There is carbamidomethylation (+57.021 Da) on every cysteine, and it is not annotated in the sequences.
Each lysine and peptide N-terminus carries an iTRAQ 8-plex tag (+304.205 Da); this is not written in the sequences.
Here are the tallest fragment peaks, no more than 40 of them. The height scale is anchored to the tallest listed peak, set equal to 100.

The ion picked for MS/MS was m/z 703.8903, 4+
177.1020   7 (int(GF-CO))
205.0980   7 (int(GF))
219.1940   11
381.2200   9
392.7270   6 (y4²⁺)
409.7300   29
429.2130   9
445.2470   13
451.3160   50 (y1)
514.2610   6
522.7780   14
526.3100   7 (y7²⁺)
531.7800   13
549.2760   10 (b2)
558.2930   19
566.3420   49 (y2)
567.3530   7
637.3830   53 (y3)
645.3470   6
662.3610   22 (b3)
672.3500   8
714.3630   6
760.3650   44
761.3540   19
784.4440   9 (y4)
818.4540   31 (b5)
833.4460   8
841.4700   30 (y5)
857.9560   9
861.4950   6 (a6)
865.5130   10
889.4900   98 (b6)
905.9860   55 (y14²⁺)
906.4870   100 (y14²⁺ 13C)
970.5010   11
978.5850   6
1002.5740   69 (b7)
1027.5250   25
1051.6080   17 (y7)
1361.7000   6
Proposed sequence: EDLVGAIPPVGFFDPLGFADK [0.99]
Mods: only the fixed ones | Formula: C119[13C]14H202N28[15N]2O36 | Calculated monoisotopic mass: 2811.5308 Da | Error: +0.4 ppm | Protein match: Uncharacterized protein (PTTT1_LOCUS39300, A0A8J9SEX7) | Precursor neutral mass: 2811.532 Da

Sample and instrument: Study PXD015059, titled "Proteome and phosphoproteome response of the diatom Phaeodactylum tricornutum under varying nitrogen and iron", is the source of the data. The sample was obtained from Phaeodactylum tricornutum. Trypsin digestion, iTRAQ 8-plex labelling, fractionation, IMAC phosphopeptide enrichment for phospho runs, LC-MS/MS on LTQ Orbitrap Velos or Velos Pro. Sample conditions: material: cells. The protease here was trypsin. Spectrometer: LTQ Orbitrap Velos.